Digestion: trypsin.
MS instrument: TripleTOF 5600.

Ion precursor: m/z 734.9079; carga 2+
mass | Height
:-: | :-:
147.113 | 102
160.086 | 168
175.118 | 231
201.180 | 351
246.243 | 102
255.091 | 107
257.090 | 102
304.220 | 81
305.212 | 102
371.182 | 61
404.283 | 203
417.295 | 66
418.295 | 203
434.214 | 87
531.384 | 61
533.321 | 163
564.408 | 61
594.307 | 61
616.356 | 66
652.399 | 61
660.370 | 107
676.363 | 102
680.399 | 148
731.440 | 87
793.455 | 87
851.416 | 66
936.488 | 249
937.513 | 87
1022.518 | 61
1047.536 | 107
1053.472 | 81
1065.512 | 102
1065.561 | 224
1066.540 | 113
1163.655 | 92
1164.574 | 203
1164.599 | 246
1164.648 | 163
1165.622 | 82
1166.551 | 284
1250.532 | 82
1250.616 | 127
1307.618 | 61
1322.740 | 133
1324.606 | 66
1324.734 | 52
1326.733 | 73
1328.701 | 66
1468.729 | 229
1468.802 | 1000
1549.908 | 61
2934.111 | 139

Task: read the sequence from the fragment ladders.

The precursor ion (m/z 734.9079, charge 2+) has a neutral mass of 1467.801 Da.

y series, C-terminal residue first, counted from water plus a proton (19.018):
y1 175.118: +156.100 = R
y3 434.214: +259.096 = a gap consistent with C(+57.02) + V, or M + Q
y 936.488: +502.274 = unidentified residues
Going from the last y ion to the whole peptide (MH+): 532.32 = a gap consistent with D + L/I, or E + V, after taking off the terminal +304.21

Beginning at a proton (1.007), read the b ions from the N-terminus:
b1 404.283: +403.276 = V with the terminal +304.21
b2 533.321: +129.038 = E
b3 680.399: +147.078 = F
b 1163.655: +483.256 = unidentified residues
(MH+ - H2O) less the final b ion: 287.14 = a gap consistent with M + R, or T + W

Across the two ladders, b 680.399 to the complement of y 434.214: 355.20 = unidentified residues
Across the two ladders, b 1163.655 to the complement of y 434.214: 128.05 = Q
Across the two ladders, b 1163.655 to the complement of y 175.118: 131.04 = M

So far the sequence reads (+304.21)-VEF<355.20>QMR, with masses in place of the unread parts.

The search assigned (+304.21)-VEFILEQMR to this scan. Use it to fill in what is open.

355.20 Da is ILE, whose residues add up to 355.211.
Calculated mass 1467.806 Da; observed 1467.801 Da.

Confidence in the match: 99%
Matched peaks: 175.118 is y1, 305.212 is intact tag, 404.283 is b1, 434.214 is y3, 533.321 is b2, 652.399 is a3, 680.399 is b3, 936.488 is y7, 1047.536 is y8-H2O, 1065.561 is y8, 1163.655 is b7, 1468.802 is precursor